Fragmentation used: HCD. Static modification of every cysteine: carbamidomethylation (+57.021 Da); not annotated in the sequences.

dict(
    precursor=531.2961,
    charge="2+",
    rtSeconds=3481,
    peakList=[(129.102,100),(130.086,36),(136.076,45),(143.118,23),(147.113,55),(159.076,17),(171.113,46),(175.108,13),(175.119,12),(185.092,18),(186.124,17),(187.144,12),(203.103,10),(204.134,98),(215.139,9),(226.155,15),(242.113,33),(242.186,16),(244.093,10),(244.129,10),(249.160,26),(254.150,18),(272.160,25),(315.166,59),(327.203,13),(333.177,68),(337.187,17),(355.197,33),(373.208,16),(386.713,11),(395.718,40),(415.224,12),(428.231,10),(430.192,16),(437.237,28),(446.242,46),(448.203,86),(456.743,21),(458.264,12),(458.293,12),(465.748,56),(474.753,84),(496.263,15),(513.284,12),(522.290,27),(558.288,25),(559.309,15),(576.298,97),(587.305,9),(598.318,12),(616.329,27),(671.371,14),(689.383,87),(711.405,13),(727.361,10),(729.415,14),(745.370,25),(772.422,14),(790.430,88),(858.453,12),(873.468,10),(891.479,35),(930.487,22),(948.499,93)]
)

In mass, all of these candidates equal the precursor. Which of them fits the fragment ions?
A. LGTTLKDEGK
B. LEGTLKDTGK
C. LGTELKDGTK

A, which is LGTTLKDEGK. Matched b and y fragment ions: 17 for A, 5 for B and 9 for C.

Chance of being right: 99%
Interpreted peaks:
* 129.102 = y(1)-H2O
* 130.086 = y(1)-NH3
* 143.118 = a(2)
* 147.113 = y(1)
* 159.076 = int GT
* 171.113 = b(2)
* 175.108 = int TT-CO
* 185.092 = int TT-H2O
* 186.124 = y(2)-H2O
* 187.144 = int TL-CO
* 203.103 = int TT
* 204.134 = y(2)
* 215.139 = int TL
* 242.186 = int LK
* 244.129 = int KD
* 254.150 = b(3)-H2O
* 272.160 = b(3)
* 315.166 = y(3)-H2O
* 333.177 = y(3)
* 355.197 = b(4)-H2O
* 373.208 = b(4)
* 386.713 = y(7)-H2O(2+)
* 395.718 = y(7)(2+)
* 430.192 = y(4)-H2O
* 437.237 = y(8)-H2O(2+)
* 446.242 = y(8)(2+)
* 448.203 = y(4)
* 458.264 = int TLKD
* 465.748 = y(9)-H2O(2+)
* 474.753 = y(9)(2+)
* 522.290 = precursor-H2O(2+)
* 558.288 = y(5)-H2O
* 576.298 = y(5)
* 671.371 = y(6)-H2O
* 689.383 = y(6)
* 711.405 = b(7)-H2O
* 729.415 = b(7)
* 772.422 = y(7)-H2O
* 790.430 = y(7)
* 858.453 = b(8)
* 873.468 = y(8)-H2O
* 891.479 = y(8)
* 930.487 = y(9)-H2O
* 948.499 = y(9)